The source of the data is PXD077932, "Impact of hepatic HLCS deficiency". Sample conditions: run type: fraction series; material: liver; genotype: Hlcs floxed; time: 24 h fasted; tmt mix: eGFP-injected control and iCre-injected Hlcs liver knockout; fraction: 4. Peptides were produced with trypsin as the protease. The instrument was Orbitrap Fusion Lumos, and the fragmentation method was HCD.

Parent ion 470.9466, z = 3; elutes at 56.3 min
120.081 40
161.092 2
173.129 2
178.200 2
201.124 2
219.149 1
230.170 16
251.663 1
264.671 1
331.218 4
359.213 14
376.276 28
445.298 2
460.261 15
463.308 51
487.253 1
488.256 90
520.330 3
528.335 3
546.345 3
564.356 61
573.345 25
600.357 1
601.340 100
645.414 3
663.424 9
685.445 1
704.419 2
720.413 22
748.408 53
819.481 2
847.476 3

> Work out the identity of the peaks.
376.28 -> y1 +K(tmt), 463.31 -> y2 +S, 564.36 -> y3 +T, 663.42 -> y4 +V, 359.21 -> b1 +(tmt)-E, 488.26 -> b2 +E, 601.34 -> b3 +L, 748.41 -> b4 +F, 847.48 -> b5 +V, 445.30 -> y2-H2O, 546.35 -> y3-H2O, 645.41 -> y4-H2O, 331.22 -> a1, 460.26 -> a2, 573.35 -> a3, 720.41 -> a4, 819.48 -> a5, 173.13 -> int. VT-CO, 201.12 -> int. VT, 120.08 -> imm(F), 230.17 -> tag ion

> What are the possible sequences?
1. (tmt)-EELFVTSK(tmt) (secure)

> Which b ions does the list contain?
b1, b2, b3, b4 and b5.

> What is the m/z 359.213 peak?
Ion b1 is the peak at m/z 359.213: the first residue (E), charge 1+.

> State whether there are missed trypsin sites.
None.

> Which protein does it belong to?
Aldo-keto reductase family 1 member A1 (Akr1a1, Q9JII6), residues 73 to 80 (other genes whose proteins hold it: 1).